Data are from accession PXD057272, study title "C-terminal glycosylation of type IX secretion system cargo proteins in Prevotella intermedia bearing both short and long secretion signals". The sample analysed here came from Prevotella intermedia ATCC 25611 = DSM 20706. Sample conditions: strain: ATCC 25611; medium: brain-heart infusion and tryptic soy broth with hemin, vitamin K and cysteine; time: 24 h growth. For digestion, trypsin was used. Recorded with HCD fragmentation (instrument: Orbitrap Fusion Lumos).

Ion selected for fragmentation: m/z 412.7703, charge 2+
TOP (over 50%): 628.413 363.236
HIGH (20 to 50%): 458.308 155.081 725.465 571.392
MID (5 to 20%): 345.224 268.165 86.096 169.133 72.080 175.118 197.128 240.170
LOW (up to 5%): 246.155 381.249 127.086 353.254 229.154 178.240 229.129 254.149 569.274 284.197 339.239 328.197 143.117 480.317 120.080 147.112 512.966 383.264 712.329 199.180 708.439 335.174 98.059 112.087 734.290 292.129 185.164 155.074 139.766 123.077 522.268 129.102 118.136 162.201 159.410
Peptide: GPVILVAR
Confidence: 0.99
Molecular formula: C38H69N11O9
Calculated monoisotopic mass: 823.5280 Da
Precursor error: -2.3 ppm
Intensity explained: 39%
Cleavages seen: 6 of 7
Order not shown by the fragments: G1-P2
Annotation: 72.080 -> imm. V, 86.096 -> imm. L/I, 112.087 -> imm. R-NH3, 127.086 -> a2, 155.081 -> b2, 175.118 -> y1, 229.129 -> y2-NH3, 246.155 -> y2, 254.149 -> b3, 284.197 -> int(LVA), 328.197 -> y3-NH3, 345.224 -> y3, 458.308 -> y4, 480.317 -> b5, 571.392 -> y5